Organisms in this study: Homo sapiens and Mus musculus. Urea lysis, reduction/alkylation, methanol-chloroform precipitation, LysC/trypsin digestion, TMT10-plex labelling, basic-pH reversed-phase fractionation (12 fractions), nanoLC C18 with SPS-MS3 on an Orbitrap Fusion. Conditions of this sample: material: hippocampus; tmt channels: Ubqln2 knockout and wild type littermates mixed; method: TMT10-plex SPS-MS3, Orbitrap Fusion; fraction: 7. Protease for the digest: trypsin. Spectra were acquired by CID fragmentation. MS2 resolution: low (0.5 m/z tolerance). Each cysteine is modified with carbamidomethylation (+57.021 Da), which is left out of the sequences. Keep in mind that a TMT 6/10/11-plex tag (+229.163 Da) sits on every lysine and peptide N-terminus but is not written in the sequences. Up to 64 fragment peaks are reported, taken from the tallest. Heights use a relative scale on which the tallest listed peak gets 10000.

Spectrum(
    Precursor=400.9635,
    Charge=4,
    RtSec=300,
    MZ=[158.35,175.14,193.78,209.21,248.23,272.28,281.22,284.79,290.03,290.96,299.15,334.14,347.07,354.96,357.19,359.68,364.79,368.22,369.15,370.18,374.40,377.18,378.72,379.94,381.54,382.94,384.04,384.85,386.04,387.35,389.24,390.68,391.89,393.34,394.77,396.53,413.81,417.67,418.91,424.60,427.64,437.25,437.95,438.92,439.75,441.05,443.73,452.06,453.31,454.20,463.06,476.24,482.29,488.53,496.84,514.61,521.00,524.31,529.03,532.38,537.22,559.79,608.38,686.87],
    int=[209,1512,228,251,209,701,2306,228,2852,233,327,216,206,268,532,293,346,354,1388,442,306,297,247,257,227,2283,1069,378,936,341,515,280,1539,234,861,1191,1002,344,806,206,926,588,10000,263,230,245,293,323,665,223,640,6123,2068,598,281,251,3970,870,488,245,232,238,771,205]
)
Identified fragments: 175.14 [y1]; 290.03 [y2]; 281.22 [y4^2]; 524.31 [y10^2]; 386.04 [b1]; 427.64 [b7^2]; 521.00 [b9^2]; 437.95 [b11^3]; 476.24 [b12^3]; 418.91 [b7-H2O^2]; 396.53 [precursor-H2O^4]
First choice: RPAAAASADRDDR
ID confidence: 0.99
Modified residues: only the fixed ones; Molecular formula: C61[13C]4H110N23[15N]O23; Theoretical neutral mass: 1599.8280 Da; Mass error: -1.9 ppm; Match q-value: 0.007; From protein: Breakpoint cluster region protein (Bcr, Q6PAJ1); Protein positions: 133-145